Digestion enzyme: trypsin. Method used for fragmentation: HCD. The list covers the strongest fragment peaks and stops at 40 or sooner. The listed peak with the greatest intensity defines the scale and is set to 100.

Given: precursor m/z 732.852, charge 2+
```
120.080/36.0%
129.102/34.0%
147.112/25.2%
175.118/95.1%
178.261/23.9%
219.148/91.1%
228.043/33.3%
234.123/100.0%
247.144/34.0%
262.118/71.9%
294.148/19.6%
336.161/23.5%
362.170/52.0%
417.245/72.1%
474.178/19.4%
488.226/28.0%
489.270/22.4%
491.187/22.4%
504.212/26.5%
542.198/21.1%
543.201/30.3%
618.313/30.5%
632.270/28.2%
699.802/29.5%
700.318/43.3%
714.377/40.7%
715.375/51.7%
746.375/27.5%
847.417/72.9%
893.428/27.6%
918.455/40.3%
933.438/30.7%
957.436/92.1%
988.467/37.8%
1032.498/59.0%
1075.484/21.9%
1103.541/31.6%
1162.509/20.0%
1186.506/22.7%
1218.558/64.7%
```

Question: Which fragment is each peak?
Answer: 120.080 -> imm F, 129.102 -> y1-H2O, 147.112 -> y1, 219.148 -> a2, 247.144 -> b2, 362.170 -> b3, 489.270 -> y4, 618.313 -> y5, 746.375 -> y6, 847.417 -> y7, 918.455 -> y8, 1032.498 -> y9, 1103.541 -> y10, 1218.558 -> y11

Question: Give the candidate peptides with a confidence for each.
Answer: VFDANATQEDVQK 99%

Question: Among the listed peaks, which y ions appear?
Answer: y1, y4, y5, y6, y7, y8, y9, y10 and y11.

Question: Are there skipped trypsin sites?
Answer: Missed sites: 0.

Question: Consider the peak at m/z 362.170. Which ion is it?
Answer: The peak at m/z 362.170 belongs to b3, i.e. the first 3 residues (VFD), charge 1+.